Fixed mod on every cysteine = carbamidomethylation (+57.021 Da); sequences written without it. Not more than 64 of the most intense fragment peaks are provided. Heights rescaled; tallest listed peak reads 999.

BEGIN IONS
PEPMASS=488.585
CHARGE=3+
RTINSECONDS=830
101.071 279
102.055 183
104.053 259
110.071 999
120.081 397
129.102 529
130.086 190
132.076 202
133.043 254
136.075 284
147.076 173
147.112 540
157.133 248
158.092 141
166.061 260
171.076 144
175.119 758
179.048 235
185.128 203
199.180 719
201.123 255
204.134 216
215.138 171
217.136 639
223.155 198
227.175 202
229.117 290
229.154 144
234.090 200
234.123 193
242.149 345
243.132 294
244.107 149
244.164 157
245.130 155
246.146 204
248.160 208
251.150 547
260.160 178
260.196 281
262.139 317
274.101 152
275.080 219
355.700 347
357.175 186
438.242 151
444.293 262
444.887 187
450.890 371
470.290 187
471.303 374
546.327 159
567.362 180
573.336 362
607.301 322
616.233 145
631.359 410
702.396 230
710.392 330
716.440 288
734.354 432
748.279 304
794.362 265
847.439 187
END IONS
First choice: LHSGEMVHEAVVR
Confidence: high, 90%
Calculated monoisotopic mass: 1462.7351 Da
Share of listed intensity explained: 28%
Cleavages seen: 6 of 12
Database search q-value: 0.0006
Precursor neutral mass: 1462.733 Da
Peak assignments:
m/z 175.12: y_1
m/z 444.29: y_4
m/z 573.34: y_5
m/z 710.39: y_6
m/z 355.70: y_6^2
m/z 607.30: y_11^2
m/z 450.89: y_12^3
m/z 251.15: b_2
m/z 158.09: y_1-NH3
m/z 223.16: a_2
m/z 274.10: int SGE
m/z 102.06: immonium E
m/z 104.05: immonium M
m/z 110.07: immonium H

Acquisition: This one is from Arabidopsis thaliana. Sample details: material: anthers; time: flower stage 12-15; genotype: wild type; extract: anti-FLAG immunoprecipitation. Digestion was done with trypsin. Which instrument and fragmentation? LTQ and HCD.